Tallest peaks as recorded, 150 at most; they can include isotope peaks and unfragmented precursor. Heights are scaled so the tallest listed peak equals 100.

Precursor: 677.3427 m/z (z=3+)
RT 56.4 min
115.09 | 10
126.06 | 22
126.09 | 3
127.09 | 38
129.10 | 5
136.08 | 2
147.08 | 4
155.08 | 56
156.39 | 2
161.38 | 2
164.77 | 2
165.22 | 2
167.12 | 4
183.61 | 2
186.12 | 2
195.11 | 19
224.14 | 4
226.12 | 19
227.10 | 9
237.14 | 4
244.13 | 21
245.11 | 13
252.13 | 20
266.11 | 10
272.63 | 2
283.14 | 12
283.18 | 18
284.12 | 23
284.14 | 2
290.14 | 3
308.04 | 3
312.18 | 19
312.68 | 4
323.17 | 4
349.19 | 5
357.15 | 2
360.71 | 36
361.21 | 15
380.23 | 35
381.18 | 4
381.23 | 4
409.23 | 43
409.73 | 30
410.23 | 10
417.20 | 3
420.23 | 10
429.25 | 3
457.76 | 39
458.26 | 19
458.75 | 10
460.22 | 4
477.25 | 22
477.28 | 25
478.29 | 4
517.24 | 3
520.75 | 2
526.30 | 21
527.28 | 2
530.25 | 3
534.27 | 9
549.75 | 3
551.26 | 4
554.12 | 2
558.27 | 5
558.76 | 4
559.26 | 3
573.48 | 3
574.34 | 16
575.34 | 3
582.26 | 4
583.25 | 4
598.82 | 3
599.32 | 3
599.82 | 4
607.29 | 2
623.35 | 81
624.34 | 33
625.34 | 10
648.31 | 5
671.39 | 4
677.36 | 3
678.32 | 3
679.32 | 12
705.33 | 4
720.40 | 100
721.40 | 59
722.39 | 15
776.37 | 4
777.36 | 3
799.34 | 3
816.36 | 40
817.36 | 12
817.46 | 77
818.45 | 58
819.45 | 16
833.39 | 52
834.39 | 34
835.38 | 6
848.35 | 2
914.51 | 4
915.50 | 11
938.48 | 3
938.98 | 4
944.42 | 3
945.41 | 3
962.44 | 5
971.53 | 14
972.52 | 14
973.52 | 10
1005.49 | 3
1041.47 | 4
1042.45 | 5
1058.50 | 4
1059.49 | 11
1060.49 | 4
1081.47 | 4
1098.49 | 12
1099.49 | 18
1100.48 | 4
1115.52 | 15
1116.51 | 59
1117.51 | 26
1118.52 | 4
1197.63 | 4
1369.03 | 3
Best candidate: NGGQPPPGQPKGPPPPPGQ[Deamidated]PQ - 70% or NGGQPPPGQPKGPPPPPGQPQ[Deamidated] - 20%
Positional isomers that this scan does not fully resolve.
Precursor neutral mass: 2029.006 Da
Assignments, assuming the first: b9 (833.39); b9-NH3 (816.36); b9 isotope (834.39); y2 (244.13); y2-H2O (226.12); b9-NH3 isotope (817.36); y2-NH3 (227.10); b7 (648.31); y1 (147.08); b8 (705.33); b6 (551.26); y12 (1197.63); y12 2+ isotope (599.82); y12 2+ (599.32); b4 (357.15)

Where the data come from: In terms of species, the sample is from Homo sapiens. Recorded for this sample: material: stimulated saliva; extract: LysC and trypsin digest; method: nano-LC C18 reversed phase, Q Exactive HF, top12 DDA HCD. These are HCD spectra.